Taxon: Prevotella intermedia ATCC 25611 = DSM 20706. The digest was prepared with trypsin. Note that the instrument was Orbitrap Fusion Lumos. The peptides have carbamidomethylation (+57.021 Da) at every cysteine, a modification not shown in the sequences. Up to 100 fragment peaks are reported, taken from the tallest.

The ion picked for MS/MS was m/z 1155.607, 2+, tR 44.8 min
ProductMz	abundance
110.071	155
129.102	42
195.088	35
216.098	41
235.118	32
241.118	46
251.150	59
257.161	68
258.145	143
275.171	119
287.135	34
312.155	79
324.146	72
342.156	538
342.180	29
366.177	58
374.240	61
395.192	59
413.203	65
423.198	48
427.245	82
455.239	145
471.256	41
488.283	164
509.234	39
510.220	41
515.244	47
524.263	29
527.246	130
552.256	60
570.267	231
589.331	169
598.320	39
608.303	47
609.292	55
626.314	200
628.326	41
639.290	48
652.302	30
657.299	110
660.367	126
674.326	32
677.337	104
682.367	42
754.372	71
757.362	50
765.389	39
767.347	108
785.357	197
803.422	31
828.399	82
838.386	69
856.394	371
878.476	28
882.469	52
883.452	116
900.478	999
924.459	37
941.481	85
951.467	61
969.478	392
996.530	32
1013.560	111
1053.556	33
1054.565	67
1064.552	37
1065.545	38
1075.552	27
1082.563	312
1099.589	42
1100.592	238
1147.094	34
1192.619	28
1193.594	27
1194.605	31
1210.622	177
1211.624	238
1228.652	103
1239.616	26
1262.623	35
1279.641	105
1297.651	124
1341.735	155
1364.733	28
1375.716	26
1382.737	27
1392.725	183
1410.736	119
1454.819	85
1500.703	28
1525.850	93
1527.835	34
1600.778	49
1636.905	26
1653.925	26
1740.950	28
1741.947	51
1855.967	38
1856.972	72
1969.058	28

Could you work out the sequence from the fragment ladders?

Precursor (2+) at m/z 1155.607: neutral mass 2309.199 Da.

Here is the y series, read from the C-terminus and starting from water plus a proton (19.018):
y2 275.171: +256.153 = tentatively K + Q, order unknown
y3 374.240: +99.069 = V
y4 488.283: +114.043 = N
y5 589.331: +101.048 = T
y6 660.367: +71.036 = A
y7 803.422: +143.055 = E(+14.02)
y8 900.478: +97.056 = P
y9 1013.560: +113.082 = L/I
y10 1100.592: +87.032 = S
y11 1228.652: +128.060 = Q
y12 1341.735: +113.083 = L/I
y13 1454.819: +113.084 = L/I
y14 1525.850: +71.031 = A
y15 1653.925: +128.075 = Q
y16 1740.950: +87.025 = S
y17 1855.967: +115.017 = D
y18 1969.058: +113.091 = L/I
Difference between MH+ and the last y ion: 341.15 = an unread stretch

From the N-terminus, the b series, with one proton (1.007) as its origin:
b ion 342.156: +341.149 = an unread stretch
b ion 455.239: +113.083 = L/I
b ion 570.267: +115.028 = D
b ion 657.299: +87.032 = S
b ion 785.357: +128.058 = Q
b ion 856.394: +71.037 = A
b ion 969.478: +113.084 = L/I
b ion 1082.563: +113.085 = L/I
b ion 1210.622: +128.059 = Q
b ion 1297.651: +87.029 = S
b ion 1410.736: +113.085 = L/I

Sequence with mass gaps: {341.149}LDSQALLQSLPE(+14.02)ATNV{256.153}. L = Leu or Ile.

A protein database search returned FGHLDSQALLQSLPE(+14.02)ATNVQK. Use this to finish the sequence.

Gap 341.149 -> FGH (341.149)
Gap 256.153 -> QK (256.154)
Its calculated mass is 2309.202 Da, and the precursor gives 2309.199.

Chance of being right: 90%
Identified fragments: Imm-H 110.071 | y1-H2O 129.102 | int. GH 195.088 | int. SQ 216.098 | int. PE(+14.02) 241.118 | int. HL 251.150 | y2-H2O 257.161 | y2-NH3 258.145 | y2 275.171 | int. SQA 287.135 | int. PE(+14.02)A 312.155 | b3-H2O 324.146 | b3 342.156 | int. NVQ 342.180 | int. HLD 366.177 | y3 374.240 | int. PE(+14.02)AT 413.203 | int. GHLD 423.198 | a4 427.245 | b4 455.239 | y4-NH3 471.256 | y4 488.283 | int. PE(+14.02)ATN 527.246 | b5-H2O 552.256 | b5 570.267 | y5 589.331 | int. PE(+14.02)ATNV 626.314 | b6-H2O 639.290 | b6 657.299 | y6 660.367 | a7 757.362 | b7-H2O 767.347 | b7 785.357 | y7 803.422 | a8 828.399 | b8-H2O 838.386 | b8 856.394 | y8-H2O 882.469 | y8-NH3 883.452 | y8 900.478 | a9 941.481 | b9-H2O 951.467 | b9 969.478 | y9-NH3 996.530 | y9 1013.560 | y19++ 1053.556 | a10 1054.565 | b10-H2O 1064.552 | b10-NH3 1065.545 | b10 1082.563 | y10 1100.592 | parent-NH3++ 1147.094 | b11-H2O 1192.619 | b11-NH3 1193.594 | b11-NH3 isotope 1194.605 | b11 1210.622 | y11-NH3 1211.624 | y11 1228.652 | b12-H2O 1279.641 | b12 1297.651 | y12 1341.735 | a13 1382.737 | b13-H2O 1392.725 | b13 1410.736 | y13 1454.819 | y14 1525.850 | y15 1653.925 | y16 1740.950 | y16 isotope 1741.947 | y17 1855.967 | y17 isotope 1856.972 | y18 1969.058